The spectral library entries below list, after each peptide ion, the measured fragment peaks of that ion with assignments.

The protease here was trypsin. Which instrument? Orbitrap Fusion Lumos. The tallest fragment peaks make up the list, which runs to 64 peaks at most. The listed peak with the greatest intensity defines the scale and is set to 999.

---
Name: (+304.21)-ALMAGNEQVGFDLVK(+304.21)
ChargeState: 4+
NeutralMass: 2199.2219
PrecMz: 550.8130
mass: [120.080, 177.102, 201.123, 221.084, 225.042, 226.816, 226.831, 230.170, 239.094, 240.095, 296.104, 299.061, 301.113, 305.213, 320.123, 346.209, 370.121, 372.151, 374.721, 376.251, 388.287, 394.135, 419.192, 431.742, 450.317, 451.319, 487.258, 488.334, 489.335, 496.263, 529.240, 560.370, 592.380, 609.826, 619.372, 620.375, 663.473, 674.416, 691.412, 691.484, 745.390, 747.430, 748.433, 760.501, 765.459, 778.500, 821.483, 822.487, 861.475, 862.475, 973.501, 975.386, 982.590, 991.520, 1009.541, 1091.592, 1102.548, 1119.576, 1311.156, 1452.558]
i: [134, 40, 38, 43, 57, 131, 44, 60, 119, 101, 37, 40, 40, 69, 91, 70, 60, 60, 45, 139, 39, 52, 45, 31, 61, 999, 35, 32, 449, 178, 16, 31, 40, 43, 30, 470, 41, 68, 259, 22, 15, 13, 172, 11, 15, 37, 26, 32, 21, 94, 13, 13, 25, 89, 13, 16, 30, 66, 12, 13]
assignment: ["imm. F", null, null, null, null, null, null, null, null, null, null, null, "int GNE", "whole tag", "int GFD", null, null, "int NEQ", null, "b1", null, null, "int VGFD", null, null, "y1", null, null, "b2", null, null, null, "a3", null, null, "b3", "y3", null, "b4", null, null, null, "b5", null, null, "y4", null, null, null, "b6", "b7-H2O", null, "y6", "b7", null, null, "b8-NH3", "b8", null, null]
Conf.: very high